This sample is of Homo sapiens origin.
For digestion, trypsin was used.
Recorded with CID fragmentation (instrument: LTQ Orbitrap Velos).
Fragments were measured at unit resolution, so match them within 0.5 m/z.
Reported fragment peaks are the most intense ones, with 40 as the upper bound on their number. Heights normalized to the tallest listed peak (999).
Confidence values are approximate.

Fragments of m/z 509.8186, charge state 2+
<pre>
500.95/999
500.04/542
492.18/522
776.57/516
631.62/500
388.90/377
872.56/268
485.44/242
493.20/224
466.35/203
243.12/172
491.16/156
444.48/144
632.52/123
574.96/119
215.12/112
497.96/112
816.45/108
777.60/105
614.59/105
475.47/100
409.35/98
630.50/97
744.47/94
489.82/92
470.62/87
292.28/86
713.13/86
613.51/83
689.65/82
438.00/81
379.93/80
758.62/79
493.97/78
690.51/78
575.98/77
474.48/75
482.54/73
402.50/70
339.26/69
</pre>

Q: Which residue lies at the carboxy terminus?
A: K, lysine.

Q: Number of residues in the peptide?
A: Residues: 8.

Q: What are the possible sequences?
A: LEYKPIKK
Probability correct: 90%
Next best: none found

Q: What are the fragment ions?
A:
y4	485.44
y5	613.51
y6	776.57
y6^2	388.90
b2	243.12
b6	744.47
b7	872.56
y6-H2O	758.62
y7-H2O^2	444.48
a2	215.12
prec-H2O^2	500.95
y6 M+1	777.60

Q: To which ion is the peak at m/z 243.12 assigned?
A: The ion observed at m/z 243.12 is b2. It represents the first 2 residues (LE), charge 1+.

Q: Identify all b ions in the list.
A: b2, b6 and b7.

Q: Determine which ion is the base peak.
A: Ion: prec-H2O^2. m/z: 500.95. Corresponds to the whole peptide after loss of water.